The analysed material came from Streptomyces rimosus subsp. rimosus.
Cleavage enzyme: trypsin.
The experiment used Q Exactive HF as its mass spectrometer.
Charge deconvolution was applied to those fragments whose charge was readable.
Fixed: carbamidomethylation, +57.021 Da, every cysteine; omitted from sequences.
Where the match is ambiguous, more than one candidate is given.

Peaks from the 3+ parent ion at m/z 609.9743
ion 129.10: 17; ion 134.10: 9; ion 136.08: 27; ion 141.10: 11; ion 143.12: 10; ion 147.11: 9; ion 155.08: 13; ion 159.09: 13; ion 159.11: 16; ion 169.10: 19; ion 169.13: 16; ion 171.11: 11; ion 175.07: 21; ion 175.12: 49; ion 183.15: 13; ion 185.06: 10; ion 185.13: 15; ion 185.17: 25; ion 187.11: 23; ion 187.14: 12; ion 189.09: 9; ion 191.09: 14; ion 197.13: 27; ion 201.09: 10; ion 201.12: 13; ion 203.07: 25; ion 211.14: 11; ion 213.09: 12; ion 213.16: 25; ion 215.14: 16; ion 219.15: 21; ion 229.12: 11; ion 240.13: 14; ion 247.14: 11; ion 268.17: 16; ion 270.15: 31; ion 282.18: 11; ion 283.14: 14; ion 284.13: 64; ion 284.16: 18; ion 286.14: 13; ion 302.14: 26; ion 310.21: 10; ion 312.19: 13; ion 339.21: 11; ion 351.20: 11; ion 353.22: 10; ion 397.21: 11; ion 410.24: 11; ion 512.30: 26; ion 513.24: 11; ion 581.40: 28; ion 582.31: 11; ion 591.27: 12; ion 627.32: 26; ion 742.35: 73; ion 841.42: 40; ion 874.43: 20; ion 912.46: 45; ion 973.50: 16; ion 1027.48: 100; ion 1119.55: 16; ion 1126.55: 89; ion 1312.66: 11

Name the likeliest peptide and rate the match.
DSVLTSVVDAVDDTVHR, probability 0.99

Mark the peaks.
int. AV-CO = 143.12, int. SV-CO = 159.11, int. SV-H2O = 169.10, int. AV = 171.11, a2 = 175.07, y1 = 175.12, b2-H2O = 185.06, int. VL-CO = 185.17, int. SV = 187.11, int. LT-CO = 187.14, int. TS = 189.09, int. LT-H2O = 197.13, int. TV = 201.12, b2 = 203.07, int. VL = 213.16, int. LT = 215.14, b3-H2O = 284.13, int. VDA = 286.14, b3 = 302.14, b4-H2O = 397.21, y4 = 512.30, y5 = 627.32, y6 = 742.35, y7 = 841.42, y8 = 912.46, y9 = 1027.48, y10 = 1126.55, y12 = 1312.66